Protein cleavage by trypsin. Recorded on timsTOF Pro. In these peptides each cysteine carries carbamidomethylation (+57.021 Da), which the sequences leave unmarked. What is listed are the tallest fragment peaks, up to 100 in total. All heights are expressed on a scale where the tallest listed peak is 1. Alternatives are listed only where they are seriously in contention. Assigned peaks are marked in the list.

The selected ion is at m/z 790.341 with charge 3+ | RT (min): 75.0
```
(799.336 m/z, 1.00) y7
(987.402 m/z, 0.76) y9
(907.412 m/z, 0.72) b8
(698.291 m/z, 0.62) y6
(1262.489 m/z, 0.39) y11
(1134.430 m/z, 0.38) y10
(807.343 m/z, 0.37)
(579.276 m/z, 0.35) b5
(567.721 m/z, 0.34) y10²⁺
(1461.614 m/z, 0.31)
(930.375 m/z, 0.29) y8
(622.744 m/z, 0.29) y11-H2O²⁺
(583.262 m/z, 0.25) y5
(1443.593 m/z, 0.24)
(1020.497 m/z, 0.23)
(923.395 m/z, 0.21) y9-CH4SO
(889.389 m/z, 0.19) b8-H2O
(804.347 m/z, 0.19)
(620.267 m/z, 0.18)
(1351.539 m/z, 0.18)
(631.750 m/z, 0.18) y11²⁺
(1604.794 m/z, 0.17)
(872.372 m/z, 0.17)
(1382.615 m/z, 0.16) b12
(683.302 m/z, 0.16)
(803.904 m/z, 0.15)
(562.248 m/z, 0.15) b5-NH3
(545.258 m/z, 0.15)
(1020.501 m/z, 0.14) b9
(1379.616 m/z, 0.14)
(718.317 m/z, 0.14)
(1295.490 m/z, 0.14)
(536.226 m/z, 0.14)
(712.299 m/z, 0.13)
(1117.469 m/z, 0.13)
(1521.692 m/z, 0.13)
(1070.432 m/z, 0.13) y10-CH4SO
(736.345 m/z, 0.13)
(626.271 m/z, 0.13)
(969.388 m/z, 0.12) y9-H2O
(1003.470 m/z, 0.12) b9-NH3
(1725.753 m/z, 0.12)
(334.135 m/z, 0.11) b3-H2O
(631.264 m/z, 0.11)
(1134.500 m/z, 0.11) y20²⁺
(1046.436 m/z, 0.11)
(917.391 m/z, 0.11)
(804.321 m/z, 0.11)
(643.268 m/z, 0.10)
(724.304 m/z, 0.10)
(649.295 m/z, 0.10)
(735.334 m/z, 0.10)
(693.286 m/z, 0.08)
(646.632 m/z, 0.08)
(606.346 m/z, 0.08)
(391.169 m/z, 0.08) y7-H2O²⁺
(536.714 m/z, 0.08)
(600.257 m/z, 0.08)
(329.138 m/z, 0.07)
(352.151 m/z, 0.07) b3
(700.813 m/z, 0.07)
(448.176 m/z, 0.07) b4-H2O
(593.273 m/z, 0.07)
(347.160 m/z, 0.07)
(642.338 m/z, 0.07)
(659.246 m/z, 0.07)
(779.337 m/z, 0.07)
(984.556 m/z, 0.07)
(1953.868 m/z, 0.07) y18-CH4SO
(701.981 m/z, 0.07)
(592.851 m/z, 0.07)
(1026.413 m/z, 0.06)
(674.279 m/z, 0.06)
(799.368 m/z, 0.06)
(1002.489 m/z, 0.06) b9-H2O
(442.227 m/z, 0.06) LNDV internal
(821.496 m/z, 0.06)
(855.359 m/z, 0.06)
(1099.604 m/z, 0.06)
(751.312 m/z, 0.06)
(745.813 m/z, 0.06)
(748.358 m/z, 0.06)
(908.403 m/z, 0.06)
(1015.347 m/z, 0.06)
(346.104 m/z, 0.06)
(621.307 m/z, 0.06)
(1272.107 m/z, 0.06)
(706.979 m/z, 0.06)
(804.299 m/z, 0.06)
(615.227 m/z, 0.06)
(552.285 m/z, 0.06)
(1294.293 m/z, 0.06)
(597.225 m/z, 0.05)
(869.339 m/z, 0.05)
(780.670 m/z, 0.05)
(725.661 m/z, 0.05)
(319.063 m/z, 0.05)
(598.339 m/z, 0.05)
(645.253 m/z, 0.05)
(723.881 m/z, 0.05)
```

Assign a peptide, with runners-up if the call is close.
{"TSYNLNDVLSQM[Oxidation]GMTDM[Oxidation]FGGR": "high"}

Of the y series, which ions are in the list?
y5, y6, y7, y8, y9, y10, y11 and y20.

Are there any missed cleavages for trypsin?
No.

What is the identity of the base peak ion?
For m/z 799.336, the assignment is y7: the last 7 residues (TDMFGGR), charge 1+.